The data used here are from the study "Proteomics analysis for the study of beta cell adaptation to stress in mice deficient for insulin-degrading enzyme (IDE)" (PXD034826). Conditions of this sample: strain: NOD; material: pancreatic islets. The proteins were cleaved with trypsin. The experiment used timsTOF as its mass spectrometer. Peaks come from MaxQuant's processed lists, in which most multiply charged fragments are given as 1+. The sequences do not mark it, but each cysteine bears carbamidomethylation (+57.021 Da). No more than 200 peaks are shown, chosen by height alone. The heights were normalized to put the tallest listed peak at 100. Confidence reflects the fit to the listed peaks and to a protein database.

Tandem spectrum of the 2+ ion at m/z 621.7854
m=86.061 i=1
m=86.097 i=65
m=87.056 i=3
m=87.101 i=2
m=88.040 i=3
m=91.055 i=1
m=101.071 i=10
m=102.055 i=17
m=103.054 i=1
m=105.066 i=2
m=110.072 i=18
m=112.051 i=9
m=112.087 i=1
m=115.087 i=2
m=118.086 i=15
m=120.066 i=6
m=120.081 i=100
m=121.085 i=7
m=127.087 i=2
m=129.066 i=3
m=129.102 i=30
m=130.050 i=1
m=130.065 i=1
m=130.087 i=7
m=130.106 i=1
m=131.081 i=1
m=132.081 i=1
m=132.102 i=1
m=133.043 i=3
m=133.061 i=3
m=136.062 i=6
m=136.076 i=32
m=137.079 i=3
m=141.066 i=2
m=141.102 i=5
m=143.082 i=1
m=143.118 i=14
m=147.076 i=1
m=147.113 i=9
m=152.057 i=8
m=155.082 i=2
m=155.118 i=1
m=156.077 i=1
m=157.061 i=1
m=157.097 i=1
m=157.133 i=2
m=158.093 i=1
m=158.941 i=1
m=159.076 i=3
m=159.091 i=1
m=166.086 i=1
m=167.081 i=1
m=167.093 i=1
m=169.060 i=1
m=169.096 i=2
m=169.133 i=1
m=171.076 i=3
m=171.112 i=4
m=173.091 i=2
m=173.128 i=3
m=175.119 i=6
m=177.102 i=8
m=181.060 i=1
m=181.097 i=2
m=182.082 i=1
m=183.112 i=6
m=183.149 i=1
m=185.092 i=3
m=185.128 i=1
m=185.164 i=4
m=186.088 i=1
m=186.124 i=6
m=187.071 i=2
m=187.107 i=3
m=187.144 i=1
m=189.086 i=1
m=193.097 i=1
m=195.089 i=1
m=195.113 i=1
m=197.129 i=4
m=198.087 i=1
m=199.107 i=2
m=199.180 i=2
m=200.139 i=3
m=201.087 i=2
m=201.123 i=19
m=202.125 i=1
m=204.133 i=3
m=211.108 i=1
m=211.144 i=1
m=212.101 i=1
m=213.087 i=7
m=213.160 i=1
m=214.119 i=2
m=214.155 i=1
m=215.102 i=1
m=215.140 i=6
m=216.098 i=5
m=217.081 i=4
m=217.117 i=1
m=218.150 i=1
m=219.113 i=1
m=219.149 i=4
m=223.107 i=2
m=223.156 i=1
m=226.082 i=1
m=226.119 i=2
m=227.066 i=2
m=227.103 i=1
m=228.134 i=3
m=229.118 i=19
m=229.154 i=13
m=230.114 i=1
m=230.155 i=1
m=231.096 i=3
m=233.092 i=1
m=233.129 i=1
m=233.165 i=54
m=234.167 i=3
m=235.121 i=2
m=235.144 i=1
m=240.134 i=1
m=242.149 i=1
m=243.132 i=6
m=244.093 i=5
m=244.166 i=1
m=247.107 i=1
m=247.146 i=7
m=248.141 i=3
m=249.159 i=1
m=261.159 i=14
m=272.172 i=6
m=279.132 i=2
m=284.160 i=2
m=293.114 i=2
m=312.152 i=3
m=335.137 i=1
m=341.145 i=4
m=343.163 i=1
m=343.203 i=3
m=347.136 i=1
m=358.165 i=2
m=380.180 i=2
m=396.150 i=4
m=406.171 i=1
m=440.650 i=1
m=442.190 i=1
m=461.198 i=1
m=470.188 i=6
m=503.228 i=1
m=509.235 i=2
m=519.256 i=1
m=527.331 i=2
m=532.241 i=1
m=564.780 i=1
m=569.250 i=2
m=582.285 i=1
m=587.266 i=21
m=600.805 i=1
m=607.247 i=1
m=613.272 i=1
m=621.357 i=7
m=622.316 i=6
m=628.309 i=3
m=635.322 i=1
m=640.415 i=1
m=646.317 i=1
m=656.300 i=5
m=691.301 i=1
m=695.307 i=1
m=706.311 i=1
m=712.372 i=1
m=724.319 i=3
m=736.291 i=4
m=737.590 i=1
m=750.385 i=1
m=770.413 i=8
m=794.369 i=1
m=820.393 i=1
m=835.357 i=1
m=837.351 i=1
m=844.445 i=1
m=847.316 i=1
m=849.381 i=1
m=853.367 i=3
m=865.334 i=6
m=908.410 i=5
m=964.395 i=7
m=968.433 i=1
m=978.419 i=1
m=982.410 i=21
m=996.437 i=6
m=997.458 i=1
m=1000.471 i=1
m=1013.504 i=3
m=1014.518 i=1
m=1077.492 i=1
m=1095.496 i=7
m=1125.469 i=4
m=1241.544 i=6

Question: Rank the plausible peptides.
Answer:
- FLEEHPGGEEV 99%

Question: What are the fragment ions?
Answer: 118.086: y1, 587.266: y6, 724.319: y7, 853.367: y8, 982.410: y9, 1095.496: y10, 261.159: b2, 656.300: b5, 996.437: b9, 1125.469: b10, 229.118: y2-H2O, 358.165: y3-H2O, 569.250: y6-H2O, 706.311: y7-H2O, 835.357: y8-H2O, 964.395: y9-H2O, 1077.492: y10-H2O, 849.381: b8-H2O, 978.419: b9-H2O, 233.165: a2, 628.309: a5, 613.272: precursor-NH3++, 127.087: PG-CO internal, 155.082: PG internal, 159.076: GE-CO internal, 169.060: GE-H2O internal, 187.071: GE internal, 212.101: PGG internal, 215.140: LE-CO internal, 226.082: GGE-H2O internal, 243.132: LE internal, 244.093: GGE internal, 341.145: PGGE internal, 396.150: EEH internal, 470.188: PGGEE internal, 509.235: LEEH internal, 86.097: immonium L/I, 102.055: immonium E, 110.072: immonium H, 120.081: immonium F, 87.101: immonium L/I isotope, 121.085: immonium F isotope, 234.167: a2 isotope

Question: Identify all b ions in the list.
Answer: b2, b5, b9 and b10.